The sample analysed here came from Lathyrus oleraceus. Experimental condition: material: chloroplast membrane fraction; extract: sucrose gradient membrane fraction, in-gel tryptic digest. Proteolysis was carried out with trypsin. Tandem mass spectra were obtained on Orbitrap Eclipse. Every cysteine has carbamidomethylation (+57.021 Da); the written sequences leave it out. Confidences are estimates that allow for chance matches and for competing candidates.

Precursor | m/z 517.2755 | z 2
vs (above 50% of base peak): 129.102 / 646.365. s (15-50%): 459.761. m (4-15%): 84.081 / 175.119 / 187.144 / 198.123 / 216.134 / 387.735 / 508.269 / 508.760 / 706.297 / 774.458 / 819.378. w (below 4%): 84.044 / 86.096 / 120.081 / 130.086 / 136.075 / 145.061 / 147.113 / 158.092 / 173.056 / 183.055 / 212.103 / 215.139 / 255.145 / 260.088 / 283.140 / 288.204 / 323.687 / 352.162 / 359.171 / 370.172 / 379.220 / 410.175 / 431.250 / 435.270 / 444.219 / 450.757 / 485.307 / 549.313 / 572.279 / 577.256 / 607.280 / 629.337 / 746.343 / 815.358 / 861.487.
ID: DGSKPNFLR (99%)
Modifications: none
Elemental formula: C45H72N14O14
Mass error: +1.2 ppm
Matched intensity: 66%
Backbone bonds with an ion: 8 of 8
Measured neutral mass: 1032.536 Da
Assigned peaks: 84.081 imm. K-NH3 | 86.096 imm. L/I | 120.081 imm. F | 145.061 a2 | 158.092 y1-NH3 | 173.056 b2 | 175.119 y1 | 198.123 int. SK-H2O | 212.103 int. PN | 216.134 int. SK | 260.088 b3 | 288.204 y2 | 323.687 y5 2+ | 359.171 int. PNF | 370.172 b4-H2O | 379.220 y6-NH3 2+ | 387.735 y6 2+ | 431.250 y7 2+ | 435.270 y3 | 450.757 y8-H2O 2+ | 459.761 y8 2+ | 508.269 parent-H2O 2+ | 508.760 parent-NH3 2+ | 549.313 y4 | 629.337 y5-NH3 | 646.365 y5 | 746.343 b7 | 774.458 y6 | 861.487 y7